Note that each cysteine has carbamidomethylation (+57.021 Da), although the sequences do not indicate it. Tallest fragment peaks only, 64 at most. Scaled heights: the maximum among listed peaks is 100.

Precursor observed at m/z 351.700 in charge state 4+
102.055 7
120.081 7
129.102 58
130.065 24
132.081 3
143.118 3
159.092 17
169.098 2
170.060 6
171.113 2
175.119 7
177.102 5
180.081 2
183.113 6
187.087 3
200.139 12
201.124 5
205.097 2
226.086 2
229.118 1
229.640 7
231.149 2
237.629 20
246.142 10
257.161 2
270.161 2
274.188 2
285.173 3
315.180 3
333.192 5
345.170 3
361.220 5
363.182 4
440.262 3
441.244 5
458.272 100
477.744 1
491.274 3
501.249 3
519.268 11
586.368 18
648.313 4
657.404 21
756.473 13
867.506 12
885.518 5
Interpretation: KGFWEVAKPSVR
Probability correct: 0.99
Mods: none
Calculated monoisotopic mass: 1402.7721 Da
Intensity explained: 66%
Backbone bonds with an ion: 9 of 11
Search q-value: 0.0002
Source protein: Peptide transporter PTR2 (SMACR_07567, A0A8S8ZVS7)
Precursor neutral mass: 1402.771 Da
Order taken from the database: K1-F3
Assigned peaks: 102.055 imm. E, 120.081 imm. F, 143.118 int VA-CO, 159.092 imm. W, 169.098 b2-NH3+, 171.113 int VA, 175.119 y1+, 177.102 int GF-CO, 200.139 int AK, 201.124 int EV-CO, 205.097 int GF, 229.118 int EV, 229.640 y4++, 257.161 y2-NH3+, 274.188 y2+, 285.173 y5-NH3++, 315.180 b3-H2O+, 333.192 b3+, 361.220 y3+, 440.262 y4-H2O+, 441.244 y4-NH3+, 458.272 y4+, 491.274 a4+, 519.268 b4+, 586.368 y5+, 648.313 b5+, 657.404 y6+, 756.473 y7+, 867.506 y8-H2O+, 885.518 y8+

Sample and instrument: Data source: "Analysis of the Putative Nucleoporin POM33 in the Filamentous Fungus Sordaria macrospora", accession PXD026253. The sample analysed here came from Sordaria macrospora. Sample details: material: mycelium; medium: biomalt maize medium (BMM), liquid; time: 3 days growth; extract: anti-TagRFP-T pulldown, in-gel tryptic digest. The enzyme used for digestion was trypsin. Spectrometer: Q Exactive HF. Charge deconvolution was applied to those fragments whose charge was readable.